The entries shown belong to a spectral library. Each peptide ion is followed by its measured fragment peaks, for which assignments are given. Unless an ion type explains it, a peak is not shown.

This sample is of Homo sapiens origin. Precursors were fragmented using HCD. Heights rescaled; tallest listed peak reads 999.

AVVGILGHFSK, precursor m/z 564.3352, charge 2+
110.072 51 Imm-H
120.081 33 Imm-F
129.103 38 y1-H2O
143.118 810 a2
147.113 45 y1
171.113 795 b2
234.146 41 y2
270.183 199 b3
285.136 88 internal HF
299.209 31 a4
327.205 197 b4
341.217 39 internal GILG
342.158 75 internal GHF
344.691 33 y6++
381.215 142 y3
401.237 36 y7++
412.294 48 a5
429.747 109 y8++
440.289 101 b5
455.242 45 internal LGHF
479.283 319 y9++
518.275 131 y4
575.296 519 y5
688.380 743 y6
801.472 177 y7
840.476 101 y8-H2O
858.487 999 y8
957.554 615 y9
Confidence: secure, 99%

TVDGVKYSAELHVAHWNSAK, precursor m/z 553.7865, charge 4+
110.071 178 Imm-H
129.102 418 y1-H2O
130.086 56 y1-NH3
136.075 65 Imm-Y
147.113 146 y1
173.128 999 a2
201.123 194 b2
525.265 105 y9++
580.957 62 y15+++
581.296 92 y15+++ M+1
605.310 52 y5
632.994 144 y17+++
665.660 83 b18+++
671.335 542 y18+++
704.361 114 y19+++
725.361 125 y13++
742.366 64 y6
806.893 122 y14++
807.398 161 y14++ M+1
813.396 134 y7
870.946 156 y15++
912.459 107 y8
Confidence: secure, 99%

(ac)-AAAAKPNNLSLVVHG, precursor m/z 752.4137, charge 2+
110.071 400 Imm-H
185.091 407 b2
195.087 57 y2-H2O
200.138 219 internal AK
213.097 747 y2
228.133 119 a3
237.134 107 internal VH
256.128 999 b3
271.175 25 internal AAK
312.165 191 y3
326.144 65 internal PNN
327.165 264 b4
411.233 98 y4
439.229 92 internal PNNL
447.243 48 b9++
481.754 106 b10-H2O++
490.760 64 b10++
524.317 36 y5
525.286 49 y10++
526.257 54 internal PNNLS
538.295 93 b11-H2O++
552.317 23 b6
589.335 68 y11++
611.349 75 y6
639.342 80 internal PNNLSL
714.901 31 b14++
724.428 23 y7
780.394 63 b8
952.518 33 y9
962.499 150 b10-H2O
980.517 62 b10
1031.567 28 y10-H2O
1032.552 34 y10-NH3
1049.569 612 y10
1093.603 67 b11
1175.642 32 b12-NH3
1177.664 96 y11
1192.667 67 b12
1248.706 63 y12
1291.732 101 b13
Confidence: secure, 99%

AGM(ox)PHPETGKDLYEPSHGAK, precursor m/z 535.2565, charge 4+
110.072 166 Imm-H
129.067 173 b2
129.103 203 y1-H2O
136.076 133 Imm-Y
147.113 65 y1
201.124 69 y2-NH3
205.065 39 internal GM(ox)
207.125 202 internal PH-CO
227.104 38 internal PE
235.120 852 internal PH
275.171 123 y3
276.102 116 b3
298.662 219 y6++
412.231 88 y4
439.178 74 internal GM(ox)PH
499.263 84 y5
510.216 76 b5
519.259 74 precursor-CH4SO++++
519.509 73 precursor-CH4SO++++ M+1
543.609 170 y15+++
578.304 63 y6-H2O
589.290 210 y16+++
596.318 999 y6
621.644 208 y17+++
628.296 69 internal PETGKD
670.655 116 y18+++
689.662 434 y19+++
701.852 144 y13++
707.347 170 y7-H2O
725.360 272 y7
805.895 138 y15-H2O++
814.901 856 y15++
888.423 322 y8
931.956 75 y17++
1001.506 73 y9
1116.527 135 y10
Confidence: secure, 99%

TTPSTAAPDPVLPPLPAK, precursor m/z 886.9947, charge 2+
129.103 38 y1-H2O
130.086 52 y1-NH3
147.113 49 y1
185.092 85 b2-H2O
197.129 39 internal PV
203.103 55 b2
268.129 195 internal TPS-H2O
286.138 66 internal TPS
308.197 51 internal LPP
315.203 235 y3
357.176 162 internal PSTA
428.213 262 internal PSTAA
522.291 58 internal PDPVL
525.338 41 y5
541.259 68 b6-H2O
612.297 161 b7-H2O
622.392 999 y6
630.302 65 b7
735.479 101 y7
785.947 123 y16++
786.449 138 y16++ M+1
931.599 413 y9
1046.614 42 y10
1143.676 923 y11
1214.716 218 y12
1285.743 104 y13
1386.790 41 y14
1570.881 54 y16
Confidence: secure, 99%

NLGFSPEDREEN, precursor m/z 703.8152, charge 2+
120.081 85 Imm-F
133.061 71 y1
177.103 38 internal GF-CO
200.140 999 a2
205.098 20 internal GF
211.108 66 b2-NH3
228.135 756 b2
244.094 14 y2-H2O
268.129 36 b3-NH3
285.157 458 b3
292.130 41 internal GFS
404.229 82 a4
415.198 32 b4-NH3
432.226 61 b4
444.690 157 y7++
488.208 71 y8++
501.244 25 b5-H2O
519.260 35 b5
530.221 23 y4-NH3
547.249 87 y4
662.276 96 y5
756.320 33 internal PEDREE
871.342 160 y7-NH3
888.372 784 y7
958.378 97 y8-NH3
975.403 643 y8
1105.452 37 y9-NH3
1179.494 805 y10
Confidence: secure, 99%